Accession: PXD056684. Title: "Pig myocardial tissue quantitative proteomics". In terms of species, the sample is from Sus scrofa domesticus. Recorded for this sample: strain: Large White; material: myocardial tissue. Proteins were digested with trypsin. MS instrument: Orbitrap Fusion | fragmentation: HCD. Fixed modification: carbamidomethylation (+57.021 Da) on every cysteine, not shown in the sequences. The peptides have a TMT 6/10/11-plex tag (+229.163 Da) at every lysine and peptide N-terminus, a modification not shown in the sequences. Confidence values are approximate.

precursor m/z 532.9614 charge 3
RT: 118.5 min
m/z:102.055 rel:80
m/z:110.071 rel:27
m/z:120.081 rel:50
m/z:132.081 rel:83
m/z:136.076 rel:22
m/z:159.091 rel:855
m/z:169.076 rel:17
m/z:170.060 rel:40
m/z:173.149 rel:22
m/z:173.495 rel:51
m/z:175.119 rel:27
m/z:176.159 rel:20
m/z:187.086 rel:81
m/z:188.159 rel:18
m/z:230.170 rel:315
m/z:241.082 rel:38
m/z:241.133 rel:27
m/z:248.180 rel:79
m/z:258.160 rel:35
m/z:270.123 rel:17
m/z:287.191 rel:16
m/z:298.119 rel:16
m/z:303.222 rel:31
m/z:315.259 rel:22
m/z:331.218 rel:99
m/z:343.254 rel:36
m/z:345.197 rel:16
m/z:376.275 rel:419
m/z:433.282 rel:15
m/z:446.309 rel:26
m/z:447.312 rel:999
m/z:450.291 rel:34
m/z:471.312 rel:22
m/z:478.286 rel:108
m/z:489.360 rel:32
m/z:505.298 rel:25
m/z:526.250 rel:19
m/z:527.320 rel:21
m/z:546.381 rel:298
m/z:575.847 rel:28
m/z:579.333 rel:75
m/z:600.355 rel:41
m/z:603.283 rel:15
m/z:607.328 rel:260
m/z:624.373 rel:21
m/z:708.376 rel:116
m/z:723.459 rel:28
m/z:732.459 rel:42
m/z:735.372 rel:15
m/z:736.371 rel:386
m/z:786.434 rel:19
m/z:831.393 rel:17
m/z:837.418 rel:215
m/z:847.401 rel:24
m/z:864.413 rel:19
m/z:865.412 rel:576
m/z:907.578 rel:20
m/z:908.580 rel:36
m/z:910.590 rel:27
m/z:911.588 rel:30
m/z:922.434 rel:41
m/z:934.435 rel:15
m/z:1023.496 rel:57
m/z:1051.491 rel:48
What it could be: {"TFEEEWVAK": 0.99}
Calculated monoisotopic mass: 1595.8601 Da; Intensity explained: 80%; Neutral mass: 1595.862 Da; Cleavage: one end was not made by the enzyme
Fragment ions: {"102.055": "E immonium", "120.081": "F immonium", "159.091": "W immonium", "230.170": "cleaved tag", "303.222": "a(1)", "331.218": "b(1)", "376.275": "y(1)", "447.312": "y(2)", "450.291": "a(2)", "478.286": "b(2)", "546.381": "y(3)", "579.333": "a(3)", "607.328": "b(3)", "708.376": "a(4)", "732.459": "y(4)", "736.371": "b(4)", "837.418": "a(5)", "847.401": "b(5)-H2O", "865.412": "b(5)", "1023.496": "a(6)", "1051.491": "b(6)"}